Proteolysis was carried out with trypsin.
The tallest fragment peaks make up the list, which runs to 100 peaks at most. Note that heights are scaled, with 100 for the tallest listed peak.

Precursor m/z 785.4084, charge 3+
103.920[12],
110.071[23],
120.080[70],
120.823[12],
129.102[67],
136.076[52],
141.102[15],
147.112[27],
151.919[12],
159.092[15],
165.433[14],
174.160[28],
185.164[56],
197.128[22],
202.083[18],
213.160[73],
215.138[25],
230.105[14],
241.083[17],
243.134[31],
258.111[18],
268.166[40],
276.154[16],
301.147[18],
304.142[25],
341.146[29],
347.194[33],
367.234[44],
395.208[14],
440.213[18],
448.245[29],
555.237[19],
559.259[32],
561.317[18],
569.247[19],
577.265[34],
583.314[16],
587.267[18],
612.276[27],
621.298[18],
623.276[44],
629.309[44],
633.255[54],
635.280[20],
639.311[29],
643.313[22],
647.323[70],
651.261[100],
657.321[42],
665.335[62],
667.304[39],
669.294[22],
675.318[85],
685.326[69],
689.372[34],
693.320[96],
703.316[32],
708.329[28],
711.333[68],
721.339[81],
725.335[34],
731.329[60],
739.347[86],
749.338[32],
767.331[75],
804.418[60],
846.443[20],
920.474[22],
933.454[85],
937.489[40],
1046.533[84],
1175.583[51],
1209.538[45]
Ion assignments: 147.11 -> y1 | 276.15 -> y2 | 347.19 -> y3 | 448.25 -> y4 | 561.32 -> y5 | 689.37 -> y6 | 804.42 -> y7 | 933.45 -> y8 | 1046.53 -> y9 | 1175.58 -> y10 | 213.16 -> b2 | 129.10 -> y1-18 | 643.31 -> y11-18^2+ | 920.47 -> b9-18 | 185.16 -> a2
Likeliest peptide: VLLPDEVDGLQELEDQLTAEK (high, 90%)
Mods: none; Formula: C102H168N24O39; Calculated monoisotopic mass: 2353.1901 Da; Error: +5.7 ppm; Share of listed intensity explained: 24%; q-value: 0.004